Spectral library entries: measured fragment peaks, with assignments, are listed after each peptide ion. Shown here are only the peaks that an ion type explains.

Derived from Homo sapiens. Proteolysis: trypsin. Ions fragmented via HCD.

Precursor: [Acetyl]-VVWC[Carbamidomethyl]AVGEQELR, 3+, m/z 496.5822
830.441|12% "y7"
731.368|100% "y6"
714.347|9% "y6-NH3"
674.344|8% "y5"
587.267|9% "b4"
545.305|28% "y4"
528.280|8% "y4-NH3"
444.171|7% "GEQE internal"
427.234|12% "b3"
417.246|10% "y3"
347.116|11% "WC[Carbamidomethyl] internal"
288.203|36% "y2"
258.109|10% "EQ internal"
241.155|49% "b2"
223.144|10% "b2-H2O"
213.160|35% "a2"
187.071|13% "GE internal"
175.120|31% "y1"
159.092|27% "imm W"
159.076|9% "GE-CO internal"
158.092|11% "y1-NH3"
114.092|17% "a1"
102.055|10% "imm E"
101.071|10% "imm Q"
Certainty: 99%